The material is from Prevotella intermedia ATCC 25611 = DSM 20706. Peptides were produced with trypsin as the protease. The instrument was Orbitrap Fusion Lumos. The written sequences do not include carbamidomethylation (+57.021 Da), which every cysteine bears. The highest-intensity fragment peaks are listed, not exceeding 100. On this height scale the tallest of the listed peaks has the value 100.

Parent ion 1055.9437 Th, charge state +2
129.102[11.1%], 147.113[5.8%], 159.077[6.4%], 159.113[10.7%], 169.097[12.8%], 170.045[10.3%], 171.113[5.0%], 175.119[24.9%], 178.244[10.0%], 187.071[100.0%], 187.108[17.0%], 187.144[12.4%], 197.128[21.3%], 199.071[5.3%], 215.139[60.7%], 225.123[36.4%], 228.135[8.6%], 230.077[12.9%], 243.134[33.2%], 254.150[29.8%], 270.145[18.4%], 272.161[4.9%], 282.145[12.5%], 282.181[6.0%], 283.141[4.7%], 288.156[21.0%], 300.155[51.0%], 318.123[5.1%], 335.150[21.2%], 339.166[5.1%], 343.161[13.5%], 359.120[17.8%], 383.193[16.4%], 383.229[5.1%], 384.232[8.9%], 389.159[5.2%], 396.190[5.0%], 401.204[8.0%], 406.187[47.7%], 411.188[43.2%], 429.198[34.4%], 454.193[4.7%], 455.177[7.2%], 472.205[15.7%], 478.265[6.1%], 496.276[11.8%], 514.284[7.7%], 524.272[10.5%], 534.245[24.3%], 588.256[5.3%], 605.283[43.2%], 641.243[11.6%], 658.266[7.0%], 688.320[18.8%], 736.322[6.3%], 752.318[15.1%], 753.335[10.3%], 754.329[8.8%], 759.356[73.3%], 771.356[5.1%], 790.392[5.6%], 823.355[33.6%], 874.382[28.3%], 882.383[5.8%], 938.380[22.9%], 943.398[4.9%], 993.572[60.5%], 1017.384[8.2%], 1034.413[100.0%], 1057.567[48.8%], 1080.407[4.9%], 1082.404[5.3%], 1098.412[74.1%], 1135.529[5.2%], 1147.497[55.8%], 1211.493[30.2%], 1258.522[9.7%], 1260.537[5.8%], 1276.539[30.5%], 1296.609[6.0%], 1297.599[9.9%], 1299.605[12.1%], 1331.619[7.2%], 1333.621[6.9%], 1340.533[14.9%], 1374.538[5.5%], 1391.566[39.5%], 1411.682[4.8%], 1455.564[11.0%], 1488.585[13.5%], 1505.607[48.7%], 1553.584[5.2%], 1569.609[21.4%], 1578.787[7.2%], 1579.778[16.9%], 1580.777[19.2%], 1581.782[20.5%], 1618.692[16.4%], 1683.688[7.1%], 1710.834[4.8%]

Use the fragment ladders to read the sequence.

The 2+ precursor at m/z 1055.9437 corresponds to a neutral mass of 2109.873 Da.

Stepping through the y ions from the C-terminus, beginning from water plus a proton (19.018):
y1 175.119: +156.101 = R
y2 335.150: +160.031 = C(+57.02)
y3 406.187: +71.037 = A
y4 534.245: +128.058 = Q
y5 605.283: +71.038 = A
y6 752.318: +147.035 = M(+15.99)
y7 823.355: +71.037 = A
y8 938.380: +115.025 = D
y9 1098.412: +160.032 = C(+57.02)
y10 1211.493: +113.081 = L/I
y11 1340.533: +129.040 = E
y12 1455.564: +115.031 = D
y13 1569.609: +114.045 = N
From the last y ion up to MH+: 541.27 = an unread stretch

b series, N-terminal residue first, counted from a proton (1.007):
b2 243.134: +242.127 = a gap consistent with E + L/I, or K + N
b3 300.155: +57.021 = G
b4 429.198: +129.043 = E
b ion 771.356: +342.158 = an unread stretch

Across the two ladders, b 429.198 to the complement of y 1569.609: 113.08 = L/I

Sequence with mass gaps: [242.127 Da]GELNDELCDAM(ox)AQACR. Leu and Ile weigh the same, so both are written L.

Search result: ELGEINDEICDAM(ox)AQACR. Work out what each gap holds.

The gap of 242.127 is EL, calculated 242.127.
The whole peptide comes to 2109.877 Da, against 2109.873 measured.

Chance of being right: 99%
Annotation: 175.119 is y1, 335.150 is y2, 406.187 is y3, 534.245 is y4, 605.283 is y5, 752.318 is y6, 823.355 is y7, 938.380 is y8, 1098.412 is y9, 1211.493 is y10, 1340.533 is y11, 1455.564 is y12, 1569.609 is y13, 243.134 is b2, 300.155 is b3, 429.198 is b4, 771.356 is b7, 318.123 is y2-17, 389.159 is y3-17, 588.256 is y5-17, 688.320 is y6-64, 759.356 is y7-64, 874.382 is y8-64, 1034.413 is y9-64, 1080.407 is y9-18, 1147.497 is y10-64, 1276.539 is y11-64, 1391.566 is y12-64, 1505.607 is y13-64, 1618.692 is y14-64, 225.123 is b2-18, 282.145 is b3-18, 411.188 is b4-18, 524.272 is b5-18, 753.335 is b7-18, 754.329 is b7-17, 882.383 is b8-18, 1488.585 is b13-18, 215.139 is a2, 272.161 is a3, 401.204 is a4, 343.161 is internal-IND, 359.120 is internal-NDE, 472.205 is internal-EIND